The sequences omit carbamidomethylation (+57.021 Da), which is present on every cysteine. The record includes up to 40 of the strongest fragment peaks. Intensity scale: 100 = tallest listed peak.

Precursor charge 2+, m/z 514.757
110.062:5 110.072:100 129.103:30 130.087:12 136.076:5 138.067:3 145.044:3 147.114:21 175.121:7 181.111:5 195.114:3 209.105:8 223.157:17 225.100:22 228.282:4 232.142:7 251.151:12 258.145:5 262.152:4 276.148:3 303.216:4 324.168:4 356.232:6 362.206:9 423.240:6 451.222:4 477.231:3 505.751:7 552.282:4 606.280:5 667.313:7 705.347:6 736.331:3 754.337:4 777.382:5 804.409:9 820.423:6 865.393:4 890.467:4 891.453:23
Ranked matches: {"HSVVEDSQK": "99%"}
Molecular formula: C42H69N13O17
Monoisotopic mass: 1027.4934 Da
Bonds covered: 8 of 8
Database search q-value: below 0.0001
Neutral mass: 1027.499 Da
Stretches of unproven order: none
Marked peaks:
110.072 → immonium H
129.103 → y(1)-H2O
130.087 → y(1)-NH3
147.114 → y(1)
225.100 → b(2)
258.145 → y(2)-NH3
324.168 → b(3)
362.206 → y(3)
423.240 → b(4)
477.231 → y(4)
505.751 → prec-H2O²⁺
552.282 → b(5)
606.280 → y(5)
667.313 → b(6)
705.347 → y(6)
736.331 → b(7)-H2O
754.337 → b(7)
804.409 → y(7)
891.453 → y(8)

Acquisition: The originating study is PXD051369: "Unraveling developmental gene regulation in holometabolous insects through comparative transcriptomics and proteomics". Sample species: Bombyx mori. Recorded for this sample: material: whole animal; time: egg, freshly laid (white); stage: egg. For digestion, trypsin was used. How were the spectra acquired? On Orbitrap Exploris 480, using HCD.